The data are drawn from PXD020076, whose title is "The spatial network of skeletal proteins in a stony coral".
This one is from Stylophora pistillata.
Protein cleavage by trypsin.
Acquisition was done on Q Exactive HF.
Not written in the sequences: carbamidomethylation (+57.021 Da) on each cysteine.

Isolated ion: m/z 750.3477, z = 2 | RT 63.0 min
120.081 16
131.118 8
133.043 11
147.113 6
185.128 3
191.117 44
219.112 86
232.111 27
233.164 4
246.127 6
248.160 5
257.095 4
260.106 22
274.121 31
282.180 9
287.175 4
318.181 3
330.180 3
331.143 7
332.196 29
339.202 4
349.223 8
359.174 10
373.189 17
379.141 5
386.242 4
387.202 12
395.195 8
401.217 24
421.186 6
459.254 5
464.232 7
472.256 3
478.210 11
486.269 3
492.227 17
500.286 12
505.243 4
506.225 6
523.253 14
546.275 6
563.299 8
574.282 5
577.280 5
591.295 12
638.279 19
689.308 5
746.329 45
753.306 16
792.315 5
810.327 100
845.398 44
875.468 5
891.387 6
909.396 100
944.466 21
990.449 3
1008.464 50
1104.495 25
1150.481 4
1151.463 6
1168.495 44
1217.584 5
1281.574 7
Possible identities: {"AFICVVGDDQM(+15.99)TK": "very high"}
Mods: oxidation on M11; Formula: C63H102N16O22S2; Precursor error: +0.8 ppm; Bonds covered: 11 of 12; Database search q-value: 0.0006; Protein: Transferrin-like domain-containing protein (M1RYK5); Location: 456-468; Organism: Stylophora pistillata; Observed mass: 1498.681 Da
Peak identities: immonium F = 120.081, immonium C(cam) = 133.043, y1 = 147.113, a2 = 191.117, b2 = 219.112, int. CV-CO = 232.111, int. IC-CO = 246.127, y2 = 248.160, int. CV = 260.106, int. IC = 274.121, b3 = 332.196, int. CVV = 359.174, int. ICV = 373.189, y3 = 395.195, int. FIC = 421.186, y4-CH4SO = 459.254, a4 = 464.232, int. ICVV = 472.256, b4 = 492.227, y4-H2O = 505.243, y4-NH3 = 506.225, y4 = 523.253, a5 = 563.299, y5-CH4SO = 574.282, b5 = 591.295, y5 = 638.279, y6-CH4SO = 689.308, y7-CH4SO = 746.329, y6 = 753.306, y7-H2O = 792.315, y7 = 810.327, y8-CH4SO = 845.398, y8-H2O = 891.387, y8 = 909.396, y9-CH4SO = 944.466, y9-H2O = 990.449, y9 = 1008.464, y10-CH4SO = 1104.495, y10-H2O = 1150.481, y10-NH3 = 1151.463, y10 = 1168.495, y11-CH4SO = 1217.584, y11 = 1281.574